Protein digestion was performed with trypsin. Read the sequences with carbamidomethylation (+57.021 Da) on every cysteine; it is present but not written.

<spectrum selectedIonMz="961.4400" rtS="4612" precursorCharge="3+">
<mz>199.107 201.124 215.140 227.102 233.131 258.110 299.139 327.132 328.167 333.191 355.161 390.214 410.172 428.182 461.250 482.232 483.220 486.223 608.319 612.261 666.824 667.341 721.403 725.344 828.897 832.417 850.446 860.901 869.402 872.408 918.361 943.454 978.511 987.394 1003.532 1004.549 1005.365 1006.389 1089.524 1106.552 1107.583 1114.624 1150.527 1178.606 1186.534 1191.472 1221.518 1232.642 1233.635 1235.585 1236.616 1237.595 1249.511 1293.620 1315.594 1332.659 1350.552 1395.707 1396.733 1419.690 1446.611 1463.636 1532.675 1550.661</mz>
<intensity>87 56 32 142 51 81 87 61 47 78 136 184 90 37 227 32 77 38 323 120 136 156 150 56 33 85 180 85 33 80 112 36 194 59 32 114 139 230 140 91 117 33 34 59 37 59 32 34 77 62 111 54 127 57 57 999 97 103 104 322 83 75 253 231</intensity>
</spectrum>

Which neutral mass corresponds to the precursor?
Taking the proton mass 1.00728 off the m/z and then multiplying by 3 gives 2881.298 Da.

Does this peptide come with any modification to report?
No reportable modification.

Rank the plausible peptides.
{"AADGSYTDHSPFTLSPEQQEIFAGWK": "highly likely, 90%"}

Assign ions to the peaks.
y(2)+ (333.191), y(3)+ (390.214), y(4)+ (461.250), y(5)+ (608.319), y(6)+ (721.403), y(7)+ (850.446), y(8)+ (978.511), y(9)+ (1106.552), y(10)+ (1235.585), y(11)+ (1332.659), y(11)++ (666.824), y(12)+ (1419.690), b(3)+ (258.110), b(9)+ (918.361), b(12)+ (1249.511), b(13)+ (1350.552), b(14)+ (1463.636), b(15)+ (1550.661), y(9)-NH3+ (1089.524), b(10)-H2O+ (987.394), b(15)-H2O+ (1532.675), a(12)+ (1221.518), int(PE-CO) (199.107), int(LS) (201.124), int(TL) (215.140), int(PE) (227.102), int(PEQ) (355.161), int(PEQQ) (483.220), int(PEQQE) (612.261), int(PEQQEI) (725.344)

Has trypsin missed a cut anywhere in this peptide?
No site was missed.